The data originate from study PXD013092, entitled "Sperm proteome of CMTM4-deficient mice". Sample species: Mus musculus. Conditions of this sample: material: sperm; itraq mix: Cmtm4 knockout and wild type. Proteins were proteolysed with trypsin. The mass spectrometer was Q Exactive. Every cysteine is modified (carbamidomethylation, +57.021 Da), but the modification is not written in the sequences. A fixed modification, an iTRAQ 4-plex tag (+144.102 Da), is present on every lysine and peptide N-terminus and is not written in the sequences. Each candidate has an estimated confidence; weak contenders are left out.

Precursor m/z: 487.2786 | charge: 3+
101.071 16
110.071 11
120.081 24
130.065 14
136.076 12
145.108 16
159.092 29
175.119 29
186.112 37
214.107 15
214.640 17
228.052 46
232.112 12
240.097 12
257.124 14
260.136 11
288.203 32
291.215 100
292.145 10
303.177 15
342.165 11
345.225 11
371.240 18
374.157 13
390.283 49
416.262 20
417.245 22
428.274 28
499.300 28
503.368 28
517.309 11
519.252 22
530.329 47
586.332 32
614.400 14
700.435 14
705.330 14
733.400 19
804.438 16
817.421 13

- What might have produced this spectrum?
  SLATAGDGLIELR
Assignment confidence: 99%

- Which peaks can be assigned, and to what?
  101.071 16 ?
110.071 11 ?
120.081 24 ?
130.065 14 ?
136.076 12 ?
145.108 16 cleaved tag
159.092 29 ?
175.119 29 y1
186.112 37 ?
214.107 15 ?
214.640 17 ?
228.052 46 ?
232.112 12 ?
240.097 12 ?
257.124 14 ?
260.136 11 ?
288.203 32 y2
291.215 100 ?
292.145 10 ?
303.177 15 ?
342.165 11 ?
345.225 11 b2
371.240 18 ?
374.157 13 ?
390.283 49 ?
416.262 20 b3
417.245 22 y3
428.274 28 ?
499.300 28 b4-H2O
503.368 28 ?
517.309 11 b4
519.252 22 ?
530.329 47 y4
586.332 32 ?
614.400 14 ?
700.435 14 y6
705.330 14 ?
733.400 19 ?
804.438 16 ?
817.421 13 b8

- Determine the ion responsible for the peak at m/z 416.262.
  The ion at m/z 416.262 is b3, corresponding to the first 3 residues (SLA), charge 1+.